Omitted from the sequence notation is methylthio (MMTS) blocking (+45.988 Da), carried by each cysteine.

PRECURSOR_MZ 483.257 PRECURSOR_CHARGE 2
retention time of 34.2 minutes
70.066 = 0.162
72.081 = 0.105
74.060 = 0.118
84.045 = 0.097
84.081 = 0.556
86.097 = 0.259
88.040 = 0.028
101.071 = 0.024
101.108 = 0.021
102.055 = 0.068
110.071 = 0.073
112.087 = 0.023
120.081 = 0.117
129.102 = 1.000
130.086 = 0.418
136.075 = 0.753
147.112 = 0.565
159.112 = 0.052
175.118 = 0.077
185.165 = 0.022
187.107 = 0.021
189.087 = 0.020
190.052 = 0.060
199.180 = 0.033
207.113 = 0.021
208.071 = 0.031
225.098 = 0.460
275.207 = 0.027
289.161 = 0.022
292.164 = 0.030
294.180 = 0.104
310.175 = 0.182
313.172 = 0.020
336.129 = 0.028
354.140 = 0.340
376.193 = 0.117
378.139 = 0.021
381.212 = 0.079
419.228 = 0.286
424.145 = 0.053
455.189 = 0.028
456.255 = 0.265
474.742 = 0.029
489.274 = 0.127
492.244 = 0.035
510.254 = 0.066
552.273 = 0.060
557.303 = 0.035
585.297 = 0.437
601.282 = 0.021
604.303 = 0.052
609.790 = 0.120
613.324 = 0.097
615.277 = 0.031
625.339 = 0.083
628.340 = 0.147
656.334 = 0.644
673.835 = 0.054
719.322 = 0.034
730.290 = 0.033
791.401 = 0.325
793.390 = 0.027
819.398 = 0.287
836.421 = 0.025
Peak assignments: 147.11 -> y1, 310.18 -> y2, 381.21 -> y3, 510.25 -> y4, 456.26 -> b4, 585.30 -> b5, 656.33 -> b6, 819.40 -> b7, 129.10 -> y1-H2O, 130.09 -> y1-NH3, 292.16 -> y2-H2O, 492.24 -> y4-H2O, 557.30 -> a5, 628.34 -> a6, 791.40 -> a7, 474.74 -> precursor-NH3 2+, 84.05 -> Imm-E-H2O, 84.08 -> Imm-K-NH3, 86.10 -> Imm-L/I, 88.04 -> Imm-D, 101.11 -> Imm-K, 102.06 -> Imm-E, 112.09 -> Imm-R-NH3, 136.08 -> Imm-Y
Top candidate: RLADEAYK
Estimated confidence: 98%
Elemental formula: C42H68N12O14 | Monoisotopic mass: 964.4978 Da | Explained intensity: 66% | Bonds covered: 4 of 7 | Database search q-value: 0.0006 | From protein: Endonuclease NBR9 (NBR9, Q08954) | Order not fixed by the main ion series: R1-D4

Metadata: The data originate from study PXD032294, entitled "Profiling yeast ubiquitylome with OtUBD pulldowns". Species of origin: Saccharomyces cerevisiae. Yeast grown in YPD to mid-log phase and lysed by cryogrinding with NEM. Lysate was native or urea-denatured, then pulled down with OtUBD or control resin and eluted with glycine pH 2.5. Proteins were MMTS-alkylated, trypsin-digested and analysed by LC-MS/MS on a Q Exactive. Recorded for this sample: material: whole cell lysate, affinity pulldown eluate; medium: YPD; time: mid-exponential phase. The digest was prepared with trypsin. Data were collected on Q Exactive.